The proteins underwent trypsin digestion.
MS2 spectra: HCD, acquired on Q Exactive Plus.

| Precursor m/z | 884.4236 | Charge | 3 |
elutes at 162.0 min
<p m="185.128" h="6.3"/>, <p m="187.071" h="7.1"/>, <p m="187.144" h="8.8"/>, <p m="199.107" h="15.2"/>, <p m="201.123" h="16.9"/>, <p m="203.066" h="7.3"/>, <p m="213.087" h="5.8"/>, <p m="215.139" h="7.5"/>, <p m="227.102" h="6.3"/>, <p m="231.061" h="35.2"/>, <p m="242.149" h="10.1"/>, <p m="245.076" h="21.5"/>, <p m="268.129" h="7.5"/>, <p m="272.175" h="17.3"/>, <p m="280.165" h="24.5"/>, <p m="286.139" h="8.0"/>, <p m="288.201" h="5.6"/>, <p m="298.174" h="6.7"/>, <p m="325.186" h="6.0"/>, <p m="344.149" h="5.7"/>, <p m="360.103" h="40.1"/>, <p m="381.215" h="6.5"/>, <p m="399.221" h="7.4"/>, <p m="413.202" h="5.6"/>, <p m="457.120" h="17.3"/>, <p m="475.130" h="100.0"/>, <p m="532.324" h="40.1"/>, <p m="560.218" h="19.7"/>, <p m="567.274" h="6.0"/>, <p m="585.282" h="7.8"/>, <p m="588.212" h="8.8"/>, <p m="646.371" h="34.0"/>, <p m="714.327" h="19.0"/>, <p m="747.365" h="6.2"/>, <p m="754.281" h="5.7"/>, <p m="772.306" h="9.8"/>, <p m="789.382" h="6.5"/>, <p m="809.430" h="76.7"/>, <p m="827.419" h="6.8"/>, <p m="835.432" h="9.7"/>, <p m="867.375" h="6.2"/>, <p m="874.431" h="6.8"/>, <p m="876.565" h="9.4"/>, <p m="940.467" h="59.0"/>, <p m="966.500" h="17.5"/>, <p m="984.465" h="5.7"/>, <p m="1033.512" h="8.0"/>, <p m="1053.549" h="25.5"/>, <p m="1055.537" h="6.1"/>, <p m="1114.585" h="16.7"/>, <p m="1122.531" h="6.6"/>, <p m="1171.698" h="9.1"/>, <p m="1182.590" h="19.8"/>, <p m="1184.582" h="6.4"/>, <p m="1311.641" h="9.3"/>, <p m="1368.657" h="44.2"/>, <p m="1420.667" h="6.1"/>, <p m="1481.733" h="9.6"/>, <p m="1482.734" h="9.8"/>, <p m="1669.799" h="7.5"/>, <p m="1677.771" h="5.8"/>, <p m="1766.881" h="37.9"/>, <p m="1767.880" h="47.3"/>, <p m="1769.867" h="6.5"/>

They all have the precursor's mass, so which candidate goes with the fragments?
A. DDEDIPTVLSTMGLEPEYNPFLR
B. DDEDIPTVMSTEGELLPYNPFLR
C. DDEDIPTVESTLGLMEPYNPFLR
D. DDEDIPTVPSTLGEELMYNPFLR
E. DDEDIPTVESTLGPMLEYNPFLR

D fits best. Matched b and y ions stand at 9 for A, 9 for B, 9 for C, 16 for D and 10 for E.

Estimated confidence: 0.99
Peak assignments: 288.201 = y2, 532.324 = y4, 646.371 = y5, 809.430 = y6, 940.467 = y7, 1053.549 = y8, 1182.590 = y9, 1311.641 = y10, 1368.657 = y11, 1481.733 = y12, 1669.799 = y14, 1766.881 = y15, 231.061 = b2, 360.103 = b3, 475.130 = b4, 588.212 = b5, 457.120 = b4-H2O, 867.375 = b8-H2O, 203.066 = a2, 560.218 = a5, 187.071 = internal GE, 187.144 = internal TL-CO, 199.107 = internal PT, 201.123 = internal TV, 215.139 = internal TL, 245.076 = internal DE, 268.129 = internal PST-H2O, 280.165 = internal PTV-H2O, 286.139 = internal PST, 298.174 = internal PTV, 399.221 = internal PSTL, 585.282 = internal PSTLGE, 1482.734 = y12 M+1, 1767.880 = y15 M+1